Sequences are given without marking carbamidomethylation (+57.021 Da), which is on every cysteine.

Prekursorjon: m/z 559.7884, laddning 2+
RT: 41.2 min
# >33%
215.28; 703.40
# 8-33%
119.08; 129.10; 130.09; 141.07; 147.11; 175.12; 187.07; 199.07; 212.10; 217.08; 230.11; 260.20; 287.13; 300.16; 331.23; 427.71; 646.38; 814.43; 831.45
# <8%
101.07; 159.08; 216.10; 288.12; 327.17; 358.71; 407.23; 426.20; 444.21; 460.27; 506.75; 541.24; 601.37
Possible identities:
1. ADTQGSVEAIK - 99%
Calculated monoisotopic mass: 1117.5615 Da | Intensity explained: 68% | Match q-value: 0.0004 | Source protein: Translation initiation factor IF-2 (infB, B9L6E4) | Position in protein: 617-627 | Neutral mass: 1117.562 Da | Order taken from the database: A1-D2, S6-V7
Peak annotations: 703.40 y7; 187.07 b2; 814.43 y8-17; 147.11 y1; 230.11 int. TQ; 331.23 y3; 129.10 y1-18; 260.20 y2; 300.16 int. VEA; 130.09 y1-17; 212.10 int. TQ-18; 646.38 y6; 217.08 int. DT; 287.13 int. TQG; 199.07 int. DT-18; 460.27 y4; 159.08 a2; 407.23 y8-18(2+); 101.07 imm. Q; 288.12 b3

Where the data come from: Sample species: Nautilia sp. PV-1. Sample conditions: strain: PV-1; material: cells; genome: NZ_CP026530. The peptides result from digestion with trypsin. Instrument for these spectra: Q Exactive HF.